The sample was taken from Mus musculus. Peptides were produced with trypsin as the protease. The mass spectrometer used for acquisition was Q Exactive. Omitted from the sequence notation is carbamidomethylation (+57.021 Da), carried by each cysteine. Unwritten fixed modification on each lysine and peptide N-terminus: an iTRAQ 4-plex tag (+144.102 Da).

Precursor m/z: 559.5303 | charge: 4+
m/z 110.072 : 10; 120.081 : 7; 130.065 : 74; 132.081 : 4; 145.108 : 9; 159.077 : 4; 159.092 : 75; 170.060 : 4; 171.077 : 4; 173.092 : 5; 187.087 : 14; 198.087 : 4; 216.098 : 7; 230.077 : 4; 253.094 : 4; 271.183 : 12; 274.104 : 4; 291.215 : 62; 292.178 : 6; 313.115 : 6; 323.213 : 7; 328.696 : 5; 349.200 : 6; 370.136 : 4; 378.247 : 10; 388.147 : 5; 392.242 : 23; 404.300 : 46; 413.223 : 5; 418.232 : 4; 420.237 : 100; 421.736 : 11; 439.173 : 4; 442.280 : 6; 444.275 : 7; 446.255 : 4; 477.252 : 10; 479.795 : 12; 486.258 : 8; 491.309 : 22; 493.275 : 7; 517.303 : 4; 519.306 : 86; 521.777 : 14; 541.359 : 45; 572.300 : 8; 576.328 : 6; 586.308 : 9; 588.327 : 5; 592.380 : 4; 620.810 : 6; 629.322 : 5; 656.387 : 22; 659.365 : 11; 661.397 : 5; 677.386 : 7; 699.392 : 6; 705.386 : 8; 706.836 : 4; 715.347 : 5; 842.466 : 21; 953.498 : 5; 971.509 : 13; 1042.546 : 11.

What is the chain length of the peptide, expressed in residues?
Length: 17 residues.

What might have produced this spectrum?
FGAVWTGDNTAEWDHLK, confident

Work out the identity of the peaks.
Imm-H (110.072), Imm-F (120.081), tag ion (145.108), internal-TG (159.077), Imm-W (159.092), internal-TA (173.092), internal-NT-H2O (198.087), internal-NT (216.098), internal-DN (230.077), internal-DH (253.094), y3 2+ (271.183), internal-TGD (274.104), y1 (291.215), b1 (292.178), y4 2+ (328.696), b2 (349.200), internal-TGDN (388.147), a3 (392.242), y2 (404.300), y5-NH3 2+ (413.223), b3 (420.237), y5 2+ (421.736), internal-WDH (439.173), y6-H2O 2+ (477.252), y6 2+ (486.258), a4 (491.309), b4 (519.306), y7 2+ (521.777), y3 (541.359), y8 2+ (572.300), y9-NH3 2+ (620.810), y9 2+ (629.322), y4 (656.387), a5 (677.386), b5 (705.386), y11-NH3 2+ (706.836), y11 2+ (715.347), y5 (842.466), y6-H2O (953.498), y6 (971.509), y7 (1042.546)

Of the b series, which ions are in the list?
b1, b2, b3, b4 and b5.

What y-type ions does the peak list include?
y1, y2, y3, y4, y5, y6, y7, y8, y9 and y11.

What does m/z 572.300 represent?
m/z 572.300 is y8 2+: the last 8 residues (TAEWDHLK), charge 2+.

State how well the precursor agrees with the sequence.
With a calculated m/z of 559.5323, the error comes to -3.5 ppm.